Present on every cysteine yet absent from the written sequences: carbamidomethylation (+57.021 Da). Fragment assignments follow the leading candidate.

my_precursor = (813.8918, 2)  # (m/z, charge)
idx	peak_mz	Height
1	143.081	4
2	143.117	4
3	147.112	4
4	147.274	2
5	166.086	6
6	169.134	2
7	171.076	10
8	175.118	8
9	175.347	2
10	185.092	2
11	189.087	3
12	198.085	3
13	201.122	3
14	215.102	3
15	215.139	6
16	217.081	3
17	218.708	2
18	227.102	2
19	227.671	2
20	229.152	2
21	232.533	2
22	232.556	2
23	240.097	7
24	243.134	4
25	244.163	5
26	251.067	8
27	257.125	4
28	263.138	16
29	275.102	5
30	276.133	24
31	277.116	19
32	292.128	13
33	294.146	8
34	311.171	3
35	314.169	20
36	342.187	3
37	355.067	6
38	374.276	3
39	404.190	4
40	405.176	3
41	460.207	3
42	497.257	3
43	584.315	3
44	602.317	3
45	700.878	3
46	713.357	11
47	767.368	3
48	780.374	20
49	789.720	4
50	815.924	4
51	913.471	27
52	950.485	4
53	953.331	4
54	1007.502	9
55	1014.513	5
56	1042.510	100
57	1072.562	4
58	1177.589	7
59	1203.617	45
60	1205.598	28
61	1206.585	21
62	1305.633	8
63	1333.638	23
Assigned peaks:
  166.086 y1
  294.146 y2
  342.187 b3
  584.315 b5
  713.357 b6
  913.471 b8
  1042.510 b9
  1333.638 b11
  276.133 y2-H2O
  277.116 y2-NH3
  404.190 y3-H2O
  405.176 y3-NH3
  1014.513 a9
  1305.633 a11
  189.087 int ES-CO
  201.122 int SL
  215.139 int LE-CO
  217.081 int ES
  243.134 int LE
  257.125 int QQ
  292.128 int YQ
Possible identities:
- GQRLEESLEYQQF (confidence 99%)
Mods: none | Molecular formula: C71H107N19O25 | Mass error: +0.3 ppm | Intensity explained: 49% | Cleavages seen: 7 of 12 | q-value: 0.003 | From protein: Spectrin alpha chain, non-erythrocytic 1 (SPTAN1, Q13813) | Organism: Homo sapiens | Neutral mass: 1625.769 Da | Specificity: one end was not made by the enzyme | Order not fixed by the main ion series: G1-R3, L4-E5, S7-L8, Y10-Q11

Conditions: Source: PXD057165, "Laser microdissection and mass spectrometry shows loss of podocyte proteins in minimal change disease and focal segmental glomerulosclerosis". In terms of species, the sample is from Homo sapiens. FFPE kidney sections on PEN slides, deparaffinized; glomeruli laser-microdissected; proteins extracted by heating at 98°C in Tris/zwittergent, reduced with TCEP, alkylated with iodoacetamide, digested with trypsin/LysC; label-free LC-MS/MS on Q Exactive. Conditions of this sample: material: kidney glomeruli (laser-microdissected, FFPE biopsy); clinical group: membranous nephropathy. Proteolysis was carried out with trypsin. The measurements were made on Q Exactive.